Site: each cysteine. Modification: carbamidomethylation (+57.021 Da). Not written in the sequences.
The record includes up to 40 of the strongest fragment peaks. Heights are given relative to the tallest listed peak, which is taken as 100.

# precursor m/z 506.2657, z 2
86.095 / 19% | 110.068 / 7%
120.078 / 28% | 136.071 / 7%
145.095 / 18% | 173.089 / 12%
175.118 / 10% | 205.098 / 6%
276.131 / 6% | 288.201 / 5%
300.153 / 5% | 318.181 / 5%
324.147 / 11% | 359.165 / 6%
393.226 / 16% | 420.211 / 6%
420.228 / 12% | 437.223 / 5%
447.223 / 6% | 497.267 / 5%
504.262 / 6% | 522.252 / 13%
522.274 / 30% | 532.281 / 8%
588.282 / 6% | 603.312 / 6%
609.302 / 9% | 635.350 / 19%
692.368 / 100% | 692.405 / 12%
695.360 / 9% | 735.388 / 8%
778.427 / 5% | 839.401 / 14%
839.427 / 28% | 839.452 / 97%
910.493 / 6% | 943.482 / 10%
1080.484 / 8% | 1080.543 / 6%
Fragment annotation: {"86.095": "Imm-L/I", "145.095": "a(2)", "173.089": "b(2)", "175.118": "y(1)", "205.098": "int FG", "318.181": "y(5) 2+", "359.165": "b(4)-H2O", "393.226": "y(3)", "420.228": "y(7) 2+", "447.223": "y(8)-NH3 2+", "497.267": "precursor-H2O 2+", "504.262": "y(4)-H2O", "522.274": "y(4)", "635.350": "y(5)", "692.368": "y(6)", "839.452": "y(7)", "910.493": "y(8)"}
Proposed peptides:
#1 TAFGIEFAR (0.99)
Bonds covered: 7 of 8; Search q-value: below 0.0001; Stretches of unproven order: F7-A8

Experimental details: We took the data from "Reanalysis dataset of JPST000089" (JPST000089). This one is from Homo sapiens. Conditions of this sample: strain: TIG-120; material: dermal fibroblast cells. The protease here was trypsin. Which instrument? TripleTOF 5600.